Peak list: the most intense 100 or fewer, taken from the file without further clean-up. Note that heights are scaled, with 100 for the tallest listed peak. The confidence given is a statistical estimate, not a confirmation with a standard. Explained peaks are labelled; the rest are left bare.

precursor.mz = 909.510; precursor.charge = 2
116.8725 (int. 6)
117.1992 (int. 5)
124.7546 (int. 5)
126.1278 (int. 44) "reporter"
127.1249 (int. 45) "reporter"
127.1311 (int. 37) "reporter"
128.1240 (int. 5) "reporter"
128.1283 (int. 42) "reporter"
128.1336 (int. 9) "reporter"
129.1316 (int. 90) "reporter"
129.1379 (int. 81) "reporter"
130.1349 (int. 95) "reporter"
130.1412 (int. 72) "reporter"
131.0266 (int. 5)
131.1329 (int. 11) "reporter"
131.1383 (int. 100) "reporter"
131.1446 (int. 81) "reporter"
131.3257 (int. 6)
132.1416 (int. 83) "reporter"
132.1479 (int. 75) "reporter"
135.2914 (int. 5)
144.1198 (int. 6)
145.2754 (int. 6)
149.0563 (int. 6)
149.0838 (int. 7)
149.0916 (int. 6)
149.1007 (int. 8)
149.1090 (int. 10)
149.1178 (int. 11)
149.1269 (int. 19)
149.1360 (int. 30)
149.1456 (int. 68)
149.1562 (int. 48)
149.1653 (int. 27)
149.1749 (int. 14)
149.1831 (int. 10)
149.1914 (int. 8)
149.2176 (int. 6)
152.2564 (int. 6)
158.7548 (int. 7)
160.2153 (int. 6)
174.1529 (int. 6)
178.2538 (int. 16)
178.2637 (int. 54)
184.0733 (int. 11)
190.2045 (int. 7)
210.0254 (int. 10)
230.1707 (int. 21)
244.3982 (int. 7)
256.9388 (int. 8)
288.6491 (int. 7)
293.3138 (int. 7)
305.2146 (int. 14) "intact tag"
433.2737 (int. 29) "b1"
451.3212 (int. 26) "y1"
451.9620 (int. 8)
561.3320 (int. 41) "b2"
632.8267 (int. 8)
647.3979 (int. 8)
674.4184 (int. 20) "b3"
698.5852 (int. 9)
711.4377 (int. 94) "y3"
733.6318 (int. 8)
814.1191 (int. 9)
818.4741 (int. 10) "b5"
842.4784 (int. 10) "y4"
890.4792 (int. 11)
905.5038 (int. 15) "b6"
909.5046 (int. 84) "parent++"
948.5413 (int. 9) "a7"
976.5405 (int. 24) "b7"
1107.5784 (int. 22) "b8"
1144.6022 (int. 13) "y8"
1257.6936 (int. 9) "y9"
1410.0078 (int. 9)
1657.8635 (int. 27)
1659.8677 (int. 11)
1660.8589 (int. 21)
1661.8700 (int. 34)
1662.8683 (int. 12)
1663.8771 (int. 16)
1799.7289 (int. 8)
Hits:
* [TMTpro]-QQIGSSAMPYK[TMTpro] [99%]
Matched intensity: 65% | Bonds covered: 8 of 10 | Source protein: Adenylosuccinate lyase (Adsl, P54822) | Protein's organism: Mus musculus | Precursor neutral mass: 1817.005 Da | Order taken from the database: G4-S5, P9-Y10

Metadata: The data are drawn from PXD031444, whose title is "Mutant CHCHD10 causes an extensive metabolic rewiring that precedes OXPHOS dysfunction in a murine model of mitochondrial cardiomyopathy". Taxon: Mus musculus. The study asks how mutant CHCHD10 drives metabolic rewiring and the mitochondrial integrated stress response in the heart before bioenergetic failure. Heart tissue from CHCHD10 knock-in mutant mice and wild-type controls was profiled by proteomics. Sample details: material: heart. The protease used was trypsin. Spectra from Orbitrap Fusion Lumos, fragmentation method HCD.